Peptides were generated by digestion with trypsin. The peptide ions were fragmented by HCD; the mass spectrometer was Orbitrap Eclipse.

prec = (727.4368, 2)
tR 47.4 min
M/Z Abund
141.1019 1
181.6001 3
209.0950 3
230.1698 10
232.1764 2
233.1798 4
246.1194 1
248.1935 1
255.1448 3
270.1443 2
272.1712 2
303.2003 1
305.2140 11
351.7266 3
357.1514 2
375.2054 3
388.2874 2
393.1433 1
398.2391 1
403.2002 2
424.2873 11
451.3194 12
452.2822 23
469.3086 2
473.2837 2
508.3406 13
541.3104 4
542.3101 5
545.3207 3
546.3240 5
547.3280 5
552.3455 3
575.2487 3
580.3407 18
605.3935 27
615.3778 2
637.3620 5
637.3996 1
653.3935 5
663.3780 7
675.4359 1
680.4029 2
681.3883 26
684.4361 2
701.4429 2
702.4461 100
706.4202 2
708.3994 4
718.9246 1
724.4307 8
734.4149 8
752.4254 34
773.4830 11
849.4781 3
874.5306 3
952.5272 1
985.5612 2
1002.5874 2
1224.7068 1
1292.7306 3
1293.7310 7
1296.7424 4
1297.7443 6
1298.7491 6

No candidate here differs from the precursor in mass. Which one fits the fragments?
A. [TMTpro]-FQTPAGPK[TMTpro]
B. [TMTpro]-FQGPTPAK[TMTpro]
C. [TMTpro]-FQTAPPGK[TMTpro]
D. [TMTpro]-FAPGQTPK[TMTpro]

Choice C ([TMTpro]-FQTAPPGK[TMTpro]).

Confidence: near certain, 99%
Labelled peaks: y1 at 451.32 | y2 at 508.34 | y3 at 605.39 | y4 at 702.45 | y4^2+ at 351.73 | y5 at 773.48 | y6 at 874.53 | y7 at 1002.59 | b1 at 452.28 | b2 at 580.34 | b3 at 681.39 | b4 at 752.43 | b5 at 849.48 | y4-H2O at 684.44 | b3-H2O at 663.38 | b4-H2O at 734.41 | a1 at 424.29 | a2 at 552.35 | a3 at 653.39 | a4 at 724.43 | prec-NH3^2+ at 718.92 | int TAP at 270.14 | tag ion at 305.21